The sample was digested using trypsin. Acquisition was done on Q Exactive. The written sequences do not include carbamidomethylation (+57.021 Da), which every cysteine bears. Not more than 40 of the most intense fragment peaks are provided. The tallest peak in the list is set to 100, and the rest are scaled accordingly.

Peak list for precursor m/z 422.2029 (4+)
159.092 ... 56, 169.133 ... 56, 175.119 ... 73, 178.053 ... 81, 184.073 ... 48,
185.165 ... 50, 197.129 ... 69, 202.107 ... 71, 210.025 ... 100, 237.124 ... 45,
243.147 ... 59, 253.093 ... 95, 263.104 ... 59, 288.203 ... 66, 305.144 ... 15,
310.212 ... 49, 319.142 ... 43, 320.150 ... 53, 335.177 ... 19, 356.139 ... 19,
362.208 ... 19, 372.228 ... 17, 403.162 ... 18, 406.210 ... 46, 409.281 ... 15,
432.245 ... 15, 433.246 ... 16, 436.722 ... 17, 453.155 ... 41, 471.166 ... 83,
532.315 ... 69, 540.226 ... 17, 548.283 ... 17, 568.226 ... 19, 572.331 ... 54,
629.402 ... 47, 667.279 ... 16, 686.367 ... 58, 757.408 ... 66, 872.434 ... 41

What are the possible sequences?
SMHDPVFDANFHLR
Reliability: confident

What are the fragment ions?
175.119 y1; 288.203 y2; 335.177 y5-NH3^2+; 356.139 b3; 436.722 y7^2+; 453.155 b4-H2O; 471.166 b4; 540.226 a5; 568.226 b5; 572.331 y4; 667.279 b6; 686.367 y5; 757.408 y6; 872.434 y7